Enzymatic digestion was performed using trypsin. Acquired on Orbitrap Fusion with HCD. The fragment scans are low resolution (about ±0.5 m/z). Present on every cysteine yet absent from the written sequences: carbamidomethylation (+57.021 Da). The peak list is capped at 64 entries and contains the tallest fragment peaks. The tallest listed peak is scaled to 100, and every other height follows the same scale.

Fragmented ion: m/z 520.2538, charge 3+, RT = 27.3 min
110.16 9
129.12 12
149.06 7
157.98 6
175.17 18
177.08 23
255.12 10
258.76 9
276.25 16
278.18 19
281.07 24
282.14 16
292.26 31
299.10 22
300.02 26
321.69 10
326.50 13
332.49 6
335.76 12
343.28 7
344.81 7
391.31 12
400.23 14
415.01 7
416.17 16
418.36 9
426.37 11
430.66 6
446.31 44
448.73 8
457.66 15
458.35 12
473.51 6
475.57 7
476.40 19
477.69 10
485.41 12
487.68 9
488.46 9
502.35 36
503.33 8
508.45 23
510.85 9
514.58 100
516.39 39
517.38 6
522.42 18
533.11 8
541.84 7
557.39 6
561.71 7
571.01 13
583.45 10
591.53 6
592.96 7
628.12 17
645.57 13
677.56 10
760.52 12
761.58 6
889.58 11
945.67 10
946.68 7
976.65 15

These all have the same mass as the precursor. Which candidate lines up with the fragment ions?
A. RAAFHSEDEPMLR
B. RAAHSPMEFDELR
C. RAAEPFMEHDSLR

The answer is A. Ion matches (b and y): 18 for A, 3 for B and 4 for C.

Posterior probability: 99%
Peaks accounted for: 175.17 is y(1), 516.39 is y(4), 258.76 is y(4)^2, 645.57 is y(5), 760.52 is y(6), 889.58 is y(7), 976.65 is y(8), 557.39 is y(9)^2, 299.10 is b(3), 446.31 is b(4), 583.45 is b(5), 292.26 is b(5)^2, 335.76 is b(6)^2, 400.23 is b(7)^2, 457.66 is b(8)^2, 522.42 is b(9)^2, 571.01 is b(10)^2, 391.31 is b(7)-H2O^2, 129.12 is a(1), 418.36 is a(4), 514.58 is precursor-H2O^3, 110.16 is H immonium, 517.38 is y(4) 13C, 761.58 is y(6) 13C